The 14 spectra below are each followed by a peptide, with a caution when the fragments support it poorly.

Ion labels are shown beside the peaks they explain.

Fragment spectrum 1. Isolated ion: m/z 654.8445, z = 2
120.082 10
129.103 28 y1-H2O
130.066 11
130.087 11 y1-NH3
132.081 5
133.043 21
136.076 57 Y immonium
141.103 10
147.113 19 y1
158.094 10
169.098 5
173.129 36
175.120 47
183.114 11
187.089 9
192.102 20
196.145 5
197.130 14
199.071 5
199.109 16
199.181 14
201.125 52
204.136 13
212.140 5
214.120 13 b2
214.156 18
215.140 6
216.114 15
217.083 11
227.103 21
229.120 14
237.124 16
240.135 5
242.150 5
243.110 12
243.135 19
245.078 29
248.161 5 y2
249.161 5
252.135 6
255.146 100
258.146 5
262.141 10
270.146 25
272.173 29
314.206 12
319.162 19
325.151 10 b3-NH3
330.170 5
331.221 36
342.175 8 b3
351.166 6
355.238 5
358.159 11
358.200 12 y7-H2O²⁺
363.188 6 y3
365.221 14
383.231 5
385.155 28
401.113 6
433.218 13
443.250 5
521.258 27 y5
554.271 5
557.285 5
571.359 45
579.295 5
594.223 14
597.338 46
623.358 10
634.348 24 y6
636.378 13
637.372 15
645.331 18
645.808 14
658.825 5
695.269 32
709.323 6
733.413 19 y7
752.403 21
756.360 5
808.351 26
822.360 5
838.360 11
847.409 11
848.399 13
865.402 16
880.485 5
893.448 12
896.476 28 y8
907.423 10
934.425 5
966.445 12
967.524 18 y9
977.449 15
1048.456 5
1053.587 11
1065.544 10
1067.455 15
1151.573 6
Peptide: VNQAYVIGTS(+27.99)TK
Probability: 80%
Could also be: VNQAYVIGTST(+27.99)K (10%)
Localization is not certain.
Precursor neutral mass: 1307.674 Da

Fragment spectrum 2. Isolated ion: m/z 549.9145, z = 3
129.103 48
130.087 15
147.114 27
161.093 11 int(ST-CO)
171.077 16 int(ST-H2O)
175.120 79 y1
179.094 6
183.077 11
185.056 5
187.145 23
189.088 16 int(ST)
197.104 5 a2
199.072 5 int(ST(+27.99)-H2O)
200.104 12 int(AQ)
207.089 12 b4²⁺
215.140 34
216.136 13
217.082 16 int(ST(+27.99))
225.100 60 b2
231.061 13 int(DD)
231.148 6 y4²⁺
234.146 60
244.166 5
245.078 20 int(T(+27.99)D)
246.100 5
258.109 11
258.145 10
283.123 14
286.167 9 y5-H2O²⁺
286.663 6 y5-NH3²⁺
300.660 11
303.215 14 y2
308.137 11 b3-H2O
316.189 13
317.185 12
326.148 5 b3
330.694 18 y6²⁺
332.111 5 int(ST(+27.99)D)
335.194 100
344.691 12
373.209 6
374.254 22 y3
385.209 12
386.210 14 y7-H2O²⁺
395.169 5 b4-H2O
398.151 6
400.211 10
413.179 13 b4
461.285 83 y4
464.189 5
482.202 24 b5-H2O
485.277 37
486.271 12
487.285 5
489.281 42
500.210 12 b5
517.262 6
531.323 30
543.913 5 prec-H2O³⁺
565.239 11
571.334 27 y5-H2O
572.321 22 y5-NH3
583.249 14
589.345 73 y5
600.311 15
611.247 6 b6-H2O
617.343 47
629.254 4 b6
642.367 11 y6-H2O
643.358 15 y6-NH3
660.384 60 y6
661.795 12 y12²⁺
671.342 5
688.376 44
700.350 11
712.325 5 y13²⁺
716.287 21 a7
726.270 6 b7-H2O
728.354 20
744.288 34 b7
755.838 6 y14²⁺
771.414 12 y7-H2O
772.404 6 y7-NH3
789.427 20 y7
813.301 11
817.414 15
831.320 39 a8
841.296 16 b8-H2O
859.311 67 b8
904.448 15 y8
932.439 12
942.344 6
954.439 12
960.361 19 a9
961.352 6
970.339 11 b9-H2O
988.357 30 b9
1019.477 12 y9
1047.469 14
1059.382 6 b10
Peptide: HSTSST(+27.99)DDEAQSAKR
Probability: 85%
Could also be: HSTSS(+27.99)TDDEAQSAKR (5%)
Localization is not certain.
Elemental formula: C63H102N22O30
Cleavages seen: 14 of 14
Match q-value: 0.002
Precursor neutral mass: 1646.722 Da

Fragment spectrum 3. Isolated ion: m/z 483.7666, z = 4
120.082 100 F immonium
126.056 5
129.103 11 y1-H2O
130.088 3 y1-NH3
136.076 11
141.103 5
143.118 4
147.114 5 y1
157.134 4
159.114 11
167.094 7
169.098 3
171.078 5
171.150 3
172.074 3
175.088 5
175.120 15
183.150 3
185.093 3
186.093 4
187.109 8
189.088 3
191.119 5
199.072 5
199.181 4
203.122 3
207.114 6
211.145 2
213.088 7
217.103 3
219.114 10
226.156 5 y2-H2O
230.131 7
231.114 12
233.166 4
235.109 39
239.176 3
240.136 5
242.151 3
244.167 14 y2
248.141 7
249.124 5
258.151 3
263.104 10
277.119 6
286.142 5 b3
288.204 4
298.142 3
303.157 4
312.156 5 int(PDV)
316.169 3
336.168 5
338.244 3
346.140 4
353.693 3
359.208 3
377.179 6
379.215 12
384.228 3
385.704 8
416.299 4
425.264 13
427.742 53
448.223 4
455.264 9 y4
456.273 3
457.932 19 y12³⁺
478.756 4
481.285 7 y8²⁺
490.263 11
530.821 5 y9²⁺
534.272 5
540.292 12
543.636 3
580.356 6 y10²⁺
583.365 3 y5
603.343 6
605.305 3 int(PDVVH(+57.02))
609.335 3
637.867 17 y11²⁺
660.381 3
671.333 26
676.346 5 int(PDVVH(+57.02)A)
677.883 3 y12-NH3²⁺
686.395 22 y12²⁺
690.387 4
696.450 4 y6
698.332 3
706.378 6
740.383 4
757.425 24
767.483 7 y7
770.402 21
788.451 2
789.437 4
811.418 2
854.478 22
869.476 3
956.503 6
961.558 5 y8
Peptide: DGIQFPDVVH(+57.02)ALKPNPK
Probability: 90%
Elemental formula: C88H138N24O25
Cleavages seen: 12 of 16
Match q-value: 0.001
Precursor neutral mass: 1931.037 Da

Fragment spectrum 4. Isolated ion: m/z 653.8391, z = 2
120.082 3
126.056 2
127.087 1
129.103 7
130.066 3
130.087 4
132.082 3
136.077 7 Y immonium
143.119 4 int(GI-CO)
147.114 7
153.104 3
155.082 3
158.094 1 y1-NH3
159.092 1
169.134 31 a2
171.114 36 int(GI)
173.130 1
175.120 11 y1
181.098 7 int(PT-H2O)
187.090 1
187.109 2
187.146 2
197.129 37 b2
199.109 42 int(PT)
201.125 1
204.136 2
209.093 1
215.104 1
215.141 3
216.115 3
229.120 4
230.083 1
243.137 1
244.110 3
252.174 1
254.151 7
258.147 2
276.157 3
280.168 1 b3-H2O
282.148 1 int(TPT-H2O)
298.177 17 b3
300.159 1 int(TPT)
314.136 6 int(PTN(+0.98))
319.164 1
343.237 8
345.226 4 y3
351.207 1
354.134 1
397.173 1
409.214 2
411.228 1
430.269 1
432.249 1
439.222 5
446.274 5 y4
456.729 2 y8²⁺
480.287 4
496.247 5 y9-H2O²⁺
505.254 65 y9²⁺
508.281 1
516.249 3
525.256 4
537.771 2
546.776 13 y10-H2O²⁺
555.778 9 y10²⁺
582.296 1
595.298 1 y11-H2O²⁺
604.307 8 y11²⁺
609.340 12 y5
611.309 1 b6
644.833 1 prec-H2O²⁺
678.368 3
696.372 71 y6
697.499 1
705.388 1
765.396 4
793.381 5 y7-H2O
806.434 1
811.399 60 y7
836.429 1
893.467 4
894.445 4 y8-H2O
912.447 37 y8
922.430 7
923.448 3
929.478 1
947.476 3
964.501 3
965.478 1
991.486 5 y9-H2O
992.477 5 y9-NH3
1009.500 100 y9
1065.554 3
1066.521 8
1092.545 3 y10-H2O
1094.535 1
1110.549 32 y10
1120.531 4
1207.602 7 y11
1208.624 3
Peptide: VPTPTN(+0.98)SYTGIR
Probability: 99%
Elemental formula: C57H91N15O20
Cleavages seen: 10 of 11
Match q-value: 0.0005
Precursor neutral mass: 1305.664 Da

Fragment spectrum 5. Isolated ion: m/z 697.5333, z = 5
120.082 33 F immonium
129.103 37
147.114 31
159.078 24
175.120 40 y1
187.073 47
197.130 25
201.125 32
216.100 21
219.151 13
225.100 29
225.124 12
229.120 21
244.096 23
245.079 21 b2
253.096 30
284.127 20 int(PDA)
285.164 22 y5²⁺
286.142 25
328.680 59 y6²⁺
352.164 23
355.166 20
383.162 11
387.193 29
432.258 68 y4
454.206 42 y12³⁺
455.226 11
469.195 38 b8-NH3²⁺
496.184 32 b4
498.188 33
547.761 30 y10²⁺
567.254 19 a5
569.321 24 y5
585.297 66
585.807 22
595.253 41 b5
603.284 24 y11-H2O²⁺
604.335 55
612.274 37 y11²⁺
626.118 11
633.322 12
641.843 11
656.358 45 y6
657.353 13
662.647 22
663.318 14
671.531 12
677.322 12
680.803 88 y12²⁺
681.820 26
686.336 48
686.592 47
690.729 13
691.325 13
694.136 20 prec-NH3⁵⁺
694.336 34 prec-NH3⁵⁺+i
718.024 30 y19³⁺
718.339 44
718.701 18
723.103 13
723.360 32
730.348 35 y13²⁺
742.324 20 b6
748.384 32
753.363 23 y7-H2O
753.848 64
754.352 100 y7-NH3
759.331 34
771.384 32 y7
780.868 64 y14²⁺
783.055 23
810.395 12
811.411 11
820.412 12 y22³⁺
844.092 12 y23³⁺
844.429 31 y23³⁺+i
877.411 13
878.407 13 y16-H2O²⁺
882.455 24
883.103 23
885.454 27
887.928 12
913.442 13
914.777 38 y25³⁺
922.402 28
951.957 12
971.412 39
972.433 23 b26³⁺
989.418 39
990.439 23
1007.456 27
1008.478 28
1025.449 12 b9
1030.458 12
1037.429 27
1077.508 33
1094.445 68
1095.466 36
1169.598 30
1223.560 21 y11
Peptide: N(+0.98)ENHVFPDAIGHHIQNVTVHEGEHDSHGSIR
Probability: 60%
Could also be: NEN(+0.98)HVFPDAIGHHIQNVTVHEGEHDSHGSIR (35%)
Localization is not certain.
Precursor neutral mass: 3482.630 Da

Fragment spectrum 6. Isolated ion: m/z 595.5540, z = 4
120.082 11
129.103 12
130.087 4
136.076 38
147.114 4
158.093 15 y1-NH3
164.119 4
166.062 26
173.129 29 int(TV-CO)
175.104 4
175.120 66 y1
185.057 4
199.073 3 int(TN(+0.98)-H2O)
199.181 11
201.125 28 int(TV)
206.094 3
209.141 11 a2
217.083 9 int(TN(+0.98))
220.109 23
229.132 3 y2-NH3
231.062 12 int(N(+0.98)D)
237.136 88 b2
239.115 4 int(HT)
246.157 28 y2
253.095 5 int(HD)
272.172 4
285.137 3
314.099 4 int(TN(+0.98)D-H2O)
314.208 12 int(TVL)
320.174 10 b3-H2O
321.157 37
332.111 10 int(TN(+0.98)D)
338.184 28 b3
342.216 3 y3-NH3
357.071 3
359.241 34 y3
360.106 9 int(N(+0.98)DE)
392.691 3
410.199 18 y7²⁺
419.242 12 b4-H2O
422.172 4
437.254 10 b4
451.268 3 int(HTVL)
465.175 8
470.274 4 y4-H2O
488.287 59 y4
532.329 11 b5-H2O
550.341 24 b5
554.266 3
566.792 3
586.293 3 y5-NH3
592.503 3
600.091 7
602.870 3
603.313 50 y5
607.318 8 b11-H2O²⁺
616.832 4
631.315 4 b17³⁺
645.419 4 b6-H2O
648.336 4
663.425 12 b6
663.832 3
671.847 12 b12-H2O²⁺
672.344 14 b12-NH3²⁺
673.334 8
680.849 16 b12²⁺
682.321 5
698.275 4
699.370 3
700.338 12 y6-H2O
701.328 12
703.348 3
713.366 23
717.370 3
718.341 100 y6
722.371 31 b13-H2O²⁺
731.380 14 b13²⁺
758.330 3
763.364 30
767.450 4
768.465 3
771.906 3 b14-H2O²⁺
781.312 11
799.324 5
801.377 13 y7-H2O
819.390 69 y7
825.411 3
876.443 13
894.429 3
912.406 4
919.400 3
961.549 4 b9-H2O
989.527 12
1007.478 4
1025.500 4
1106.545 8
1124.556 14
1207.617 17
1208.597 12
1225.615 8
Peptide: VHTVLISTQHDETVTN(+0.98)DEIAR
Probability: 99%
Elemental formula: C100H163N29O38
Cleavages seen: 14 of 20
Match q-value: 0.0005
Precursor neutral mass: 2378.187 Da

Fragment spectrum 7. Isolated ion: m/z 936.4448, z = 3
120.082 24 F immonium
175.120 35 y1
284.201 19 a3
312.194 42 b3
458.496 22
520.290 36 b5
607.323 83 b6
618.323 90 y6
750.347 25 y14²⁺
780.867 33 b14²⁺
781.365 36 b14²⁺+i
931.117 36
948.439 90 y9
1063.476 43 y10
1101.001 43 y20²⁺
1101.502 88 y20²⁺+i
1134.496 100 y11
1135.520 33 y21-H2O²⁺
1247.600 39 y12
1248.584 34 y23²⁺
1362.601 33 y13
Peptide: (+27.99)-IGIAHSPAWFEAHDLADSQDGASIDR
Probability: 40%
Precursor neutral mass: 2806.313 Da

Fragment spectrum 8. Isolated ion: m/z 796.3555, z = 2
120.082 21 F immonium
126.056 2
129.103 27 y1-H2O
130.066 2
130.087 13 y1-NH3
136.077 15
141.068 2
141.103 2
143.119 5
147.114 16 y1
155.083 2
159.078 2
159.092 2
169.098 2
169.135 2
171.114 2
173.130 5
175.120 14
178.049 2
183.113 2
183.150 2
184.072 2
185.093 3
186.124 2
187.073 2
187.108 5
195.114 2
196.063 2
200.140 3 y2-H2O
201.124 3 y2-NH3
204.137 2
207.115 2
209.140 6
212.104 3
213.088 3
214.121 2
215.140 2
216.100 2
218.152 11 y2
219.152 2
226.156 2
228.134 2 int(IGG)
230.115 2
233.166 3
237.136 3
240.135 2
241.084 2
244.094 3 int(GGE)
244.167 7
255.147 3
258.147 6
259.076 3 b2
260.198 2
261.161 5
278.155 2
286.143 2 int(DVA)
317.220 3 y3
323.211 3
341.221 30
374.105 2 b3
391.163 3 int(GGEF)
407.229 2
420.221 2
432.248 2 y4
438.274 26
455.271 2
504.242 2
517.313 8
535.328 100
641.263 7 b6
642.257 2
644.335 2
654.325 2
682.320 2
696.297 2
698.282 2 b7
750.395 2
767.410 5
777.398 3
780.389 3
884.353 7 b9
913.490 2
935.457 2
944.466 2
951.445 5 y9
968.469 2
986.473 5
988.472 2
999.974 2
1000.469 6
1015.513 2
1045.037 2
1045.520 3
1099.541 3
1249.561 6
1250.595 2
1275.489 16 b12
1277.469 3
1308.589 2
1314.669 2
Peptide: M(+15.99)E(-18.01)DGPIGGEFEDVAK
Probability: 65%
Could also be: M(+15.99)ED(-18.01)GPIGGEFEDVAK (20%)
Localization is not certain.
Precursor neutral mass: 1590.696 Da

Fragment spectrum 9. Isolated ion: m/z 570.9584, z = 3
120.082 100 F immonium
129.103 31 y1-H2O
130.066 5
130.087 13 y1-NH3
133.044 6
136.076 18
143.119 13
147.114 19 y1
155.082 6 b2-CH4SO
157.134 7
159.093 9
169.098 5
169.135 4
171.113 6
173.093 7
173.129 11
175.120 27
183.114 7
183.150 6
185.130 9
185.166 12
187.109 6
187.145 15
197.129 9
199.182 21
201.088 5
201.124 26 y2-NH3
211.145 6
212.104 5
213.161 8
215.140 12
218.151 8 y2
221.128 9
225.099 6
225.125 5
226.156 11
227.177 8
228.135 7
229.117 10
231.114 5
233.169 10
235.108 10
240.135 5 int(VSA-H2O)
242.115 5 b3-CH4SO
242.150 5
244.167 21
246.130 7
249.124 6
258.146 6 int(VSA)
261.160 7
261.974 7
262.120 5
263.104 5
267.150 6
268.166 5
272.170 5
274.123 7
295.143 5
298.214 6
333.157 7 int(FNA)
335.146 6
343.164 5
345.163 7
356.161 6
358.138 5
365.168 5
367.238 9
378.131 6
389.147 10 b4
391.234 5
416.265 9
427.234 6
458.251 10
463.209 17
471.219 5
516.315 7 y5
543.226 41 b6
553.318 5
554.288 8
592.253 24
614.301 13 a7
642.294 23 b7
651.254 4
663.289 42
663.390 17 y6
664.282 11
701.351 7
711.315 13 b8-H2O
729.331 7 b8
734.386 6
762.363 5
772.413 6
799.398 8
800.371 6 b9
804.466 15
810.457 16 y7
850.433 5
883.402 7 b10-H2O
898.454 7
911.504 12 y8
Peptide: M(+15.99)AST(-18.01)PGVSATFFNALAK
Probability: 40%
Could also be: M(+15.99)AS(-18.01)TPGVSATFFNALAK (30%); M(+15.99)ASTPGVS(-18.01)ATFFNALAK (15%)
Localization is not certain.
Precursor neutral mass: 1709.853 Da

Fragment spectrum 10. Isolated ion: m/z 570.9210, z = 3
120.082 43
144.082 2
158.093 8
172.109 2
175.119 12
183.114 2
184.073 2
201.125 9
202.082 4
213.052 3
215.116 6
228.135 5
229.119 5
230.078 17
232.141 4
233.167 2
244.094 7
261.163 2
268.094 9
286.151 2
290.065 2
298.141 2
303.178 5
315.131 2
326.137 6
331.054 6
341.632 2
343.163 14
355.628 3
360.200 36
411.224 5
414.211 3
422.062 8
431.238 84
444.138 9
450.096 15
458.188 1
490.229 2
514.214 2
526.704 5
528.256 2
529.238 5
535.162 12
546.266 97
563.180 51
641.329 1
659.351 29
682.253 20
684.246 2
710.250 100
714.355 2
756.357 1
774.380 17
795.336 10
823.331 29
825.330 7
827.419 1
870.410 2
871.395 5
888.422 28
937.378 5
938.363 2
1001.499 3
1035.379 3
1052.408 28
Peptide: no peptide assigned
Precursor neutral mass: 1709.741 Da

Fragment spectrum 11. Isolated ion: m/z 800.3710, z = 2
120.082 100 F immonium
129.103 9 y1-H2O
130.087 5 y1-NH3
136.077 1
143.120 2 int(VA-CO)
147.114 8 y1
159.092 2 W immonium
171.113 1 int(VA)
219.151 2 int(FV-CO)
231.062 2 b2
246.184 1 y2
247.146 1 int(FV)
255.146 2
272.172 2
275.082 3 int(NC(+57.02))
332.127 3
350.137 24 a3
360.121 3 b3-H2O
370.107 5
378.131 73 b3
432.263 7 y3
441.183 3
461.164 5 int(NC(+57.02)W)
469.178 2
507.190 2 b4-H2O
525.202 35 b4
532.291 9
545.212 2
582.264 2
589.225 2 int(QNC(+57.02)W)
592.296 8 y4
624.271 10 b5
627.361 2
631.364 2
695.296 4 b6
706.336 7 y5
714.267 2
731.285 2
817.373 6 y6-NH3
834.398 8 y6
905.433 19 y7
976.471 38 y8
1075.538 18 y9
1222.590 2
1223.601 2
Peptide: (+27.99)-SDFFVAAQNC(+57.02)WVK
Probability: 55%
Could also be: S(+27.99)DFFVAAQNC(+57.02)WVK (35%)
Localization is not certain.
Precursor neutral mass: 1598.727 Da

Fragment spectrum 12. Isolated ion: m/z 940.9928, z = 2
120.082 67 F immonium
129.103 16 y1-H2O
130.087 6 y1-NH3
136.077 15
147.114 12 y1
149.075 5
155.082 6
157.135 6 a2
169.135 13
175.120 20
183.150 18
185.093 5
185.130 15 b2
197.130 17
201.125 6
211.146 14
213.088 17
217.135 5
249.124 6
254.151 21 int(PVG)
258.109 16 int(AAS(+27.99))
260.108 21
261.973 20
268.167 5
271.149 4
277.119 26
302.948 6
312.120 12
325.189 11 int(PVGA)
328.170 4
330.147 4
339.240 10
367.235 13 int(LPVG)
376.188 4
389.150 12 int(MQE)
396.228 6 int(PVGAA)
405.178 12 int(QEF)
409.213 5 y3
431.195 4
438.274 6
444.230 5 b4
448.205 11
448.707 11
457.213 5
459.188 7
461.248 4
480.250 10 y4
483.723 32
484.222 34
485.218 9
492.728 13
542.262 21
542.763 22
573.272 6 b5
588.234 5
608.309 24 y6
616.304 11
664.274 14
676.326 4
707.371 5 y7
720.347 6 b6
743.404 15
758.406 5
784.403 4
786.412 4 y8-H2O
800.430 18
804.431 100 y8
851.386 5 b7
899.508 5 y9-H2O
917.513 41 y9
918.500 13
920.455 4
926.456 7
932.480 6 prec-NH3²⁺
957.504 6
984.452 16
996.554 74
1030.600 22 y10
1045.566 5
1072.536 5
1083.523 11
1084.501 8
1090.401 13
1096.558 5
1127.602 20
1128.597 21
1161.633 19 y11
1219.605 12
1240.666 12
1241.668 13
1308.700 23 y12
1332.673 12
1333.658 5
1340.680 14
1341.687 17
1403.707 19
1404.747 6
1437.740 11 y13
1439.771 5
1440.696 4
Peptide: LAMQEFMILPVGAAS(+27.99)FK
Probability: 90%
Elemental formula: C87H137N19O23S2
Cleavages seen: 12 of 16
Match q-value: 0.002
Precursor neutral mass: 1879.971 Da

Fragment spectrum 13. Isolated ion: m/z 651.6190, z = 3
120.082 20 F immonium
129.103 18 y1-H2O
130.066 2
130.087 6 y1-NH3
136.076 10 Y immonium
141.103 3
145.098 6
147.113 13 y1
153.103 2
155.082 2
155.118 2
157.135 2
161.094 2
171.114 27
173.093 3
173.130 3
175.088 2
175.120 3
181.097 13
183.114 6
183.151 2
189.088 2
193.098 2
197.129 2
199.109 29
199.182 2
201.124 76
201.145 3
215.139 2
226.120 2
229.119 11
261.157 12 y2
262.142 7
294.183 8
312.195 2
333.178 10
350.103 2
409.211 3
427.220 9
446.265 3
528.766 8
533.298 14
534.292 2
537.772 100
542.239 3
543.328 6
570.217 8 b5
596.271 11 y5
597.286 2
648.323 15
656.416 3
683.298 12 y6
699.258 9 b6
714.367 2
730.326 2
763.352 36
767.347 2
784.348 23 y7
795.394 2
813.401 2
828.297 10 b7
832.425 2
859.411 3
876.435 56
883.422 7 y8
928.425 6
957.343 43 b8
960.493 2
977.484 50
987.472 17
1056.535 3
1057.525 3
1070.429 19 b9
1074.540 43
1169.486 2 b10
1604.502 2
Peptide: C(+39.99)FAAHEEEIVTSGYDNK
Probability: 70%
Precursor neutral mass: 1951.835 Da

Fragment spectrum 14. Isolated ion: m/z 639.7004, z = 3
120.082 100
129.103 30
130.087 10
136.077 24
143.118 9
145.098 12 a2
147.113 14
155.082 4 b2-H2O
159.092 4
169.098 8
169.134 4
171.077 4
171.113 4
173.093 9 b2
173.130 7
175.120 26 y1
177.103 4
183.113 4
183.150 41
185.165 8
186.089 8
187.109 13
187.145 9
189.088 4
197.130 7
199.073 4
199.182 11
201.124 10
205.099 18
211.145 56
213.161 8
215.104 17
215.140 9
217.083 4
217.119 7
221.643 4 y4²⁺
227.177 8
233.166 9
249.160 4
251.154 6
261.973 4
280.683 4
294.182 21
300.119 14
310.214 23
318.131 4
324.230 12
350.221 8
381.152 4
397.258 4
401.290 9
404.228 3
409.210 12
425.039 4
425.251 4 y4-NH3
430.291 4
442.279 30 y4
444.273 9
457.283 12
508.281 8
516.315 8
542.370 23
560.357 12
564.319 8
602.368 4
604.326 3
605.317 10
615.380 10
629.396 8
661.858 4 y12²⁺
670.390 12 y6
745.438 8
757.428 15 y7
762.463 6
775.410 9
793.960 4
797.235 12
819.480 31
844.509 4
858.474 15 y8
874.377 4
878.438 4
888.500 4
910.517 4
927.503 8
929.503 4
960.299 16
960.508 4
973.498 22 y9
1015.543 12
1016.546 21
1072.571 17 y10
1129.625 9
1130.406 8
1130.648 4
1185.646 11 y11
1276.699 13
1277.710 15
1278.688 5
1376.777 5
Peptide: ATPLIVHLVDTSS(+27.99)LPLGR
Probability: 85%
Elemental formula: C86H145N23O26
Cleavages seen: 10 of 17
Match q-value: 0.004
Precursor neutral mass: 1916.079 Da

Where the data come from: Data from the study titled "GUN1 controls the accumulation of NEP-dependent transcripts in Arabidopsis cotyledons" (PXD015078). This sample is of Arabidopsis thaliana origin. enzyme=trypsin. Spectra from Q Exactive.